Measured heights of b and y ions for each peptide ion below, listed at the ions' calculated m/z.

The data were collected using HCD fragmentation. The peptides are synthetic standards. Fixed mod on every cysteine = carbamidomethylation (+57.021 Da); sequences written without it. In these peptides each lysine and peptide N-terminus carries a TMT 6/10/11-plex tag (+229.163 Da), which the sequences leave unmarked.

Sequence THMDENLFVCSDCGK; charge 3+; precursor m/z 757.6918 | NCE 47
234.64 140 [b(2)^2]
300.16 60 [b(3)^2]
331.22 210 [b(1)]
357.68 1000 [b(4)^2]
376.28 120 [y(1)]
422.20 360 [b(5)^2]
433.30 210 [y(2)]
468.28 610 [b(2)]
479.22 330 [b(6)^2]
535.76 40 [b(7)^2]
593.33 130 [y(3)]
599.32 110 [b(3)]
708.35 50 [y(4)]
714.34 170 [b(4)]
795.39 50 [y(5)]
843.39 60 [b(5)]
955.42 30 [y(6)]
957.43 110 [b(6)]
1070.51 10 [b(7)]

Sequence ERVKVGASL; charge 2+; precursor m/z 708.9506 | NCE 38
132.10 60 [y(1)]
219.13 150 [y(2)]
359.21 230 [b(1)]
486.32 430 [b(4)^2]
515.31 370 [b(2)]
529.85 730 [y(8)^2]
535.86 390 [b(5)^2]
564.37 510 [b(6)^2]
599.89 730 [b(7)^2]
614.38 140 [b(3)]
643.40 1000 [b(8)^2]
803.52 220 [y(6)]
902.59 320 [y(7)]
1058.69 110 [y(8)]
1070.71 40 [b(5)]

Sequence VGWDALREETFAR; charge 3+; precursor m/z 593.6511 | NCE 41
175.12 740 [y(1)]
246.16 90 [y(2)]
247.64 10 [y(4)^2]
329.24 200 [b(1)]
386.26 150 [b(2)]
393.22 90 [y(3)]
454.73 40 [y(7)^2]
494.27 270 [y(4)]
511.27 30 [y(8)^2]
514.30 70 [b(7)^2]
546.79 1000 [y(9)^2]
572.34 130 [b(3)]
578.82 50 [b(8)^2]
604.31 30 [y(10)^2]
623.31 180 [y(5)]
643.34 190 [b(9)^2]
687.37 920 [b(4)]
693.86 160 [b(10)^2]
697.35 20 [y(11)^2]
725.86 140 [y(12)^2]
752.36 290 [y(6)]
758.40 300 [b(5)]
767.40 90 [b(11)^2]
802.92 110 [b(12)^2]
871.49 50 [b(6)]

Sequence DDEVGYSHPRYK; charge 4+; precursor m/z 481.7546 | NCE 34
310.52 20 [y(5)^3]
345.20 60 [b(1)]
376.28 110 [y(1)]
393.89 20 [y(7)^3]
396.75 130 [y(4)^2]
412.89 50 [y(8)^3]
445.92 10 [y(9)^3]
460.22 210 [b(2)]
465.28 100 [y(5)^2]
508.80 320 [y(6)^2]
539.34 20 [y(2)]
589.27 610 [b(3)]
590.33 110 [y(7)^2]
618.84 1000 [y(8)^2]
668.37 70 [y(9)^2]
688.34 40 [b(4)]
745.36 100 [b(5)]

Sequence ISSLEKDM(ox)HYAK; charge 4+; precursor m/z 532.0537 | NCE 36
305.69 10 [y(3)^2]
343.25 40 [b(1)]
374.22 100 [y(4)^2]
376.28 280 [y(1)]
430.29 30 [b(2)]
447.31 670 [y(2)]
447.74 60 [y(5)^2]
456.26 10 [y(7)^3]
505.95 40 [b(9)^3]
517.32 90 [b(3)]
558.86 80 [b(6)^2]
560.30 20 [b(10)^3]
610.38 530 [y(3)]
616.37 1000 [b(7)^2]
630.40 50 [b(4)]
689.89 240 [b(8)^2]
747.44 40 [y(4)]
758.42 40 [b(9)^2]
759.45 50 [b(5)]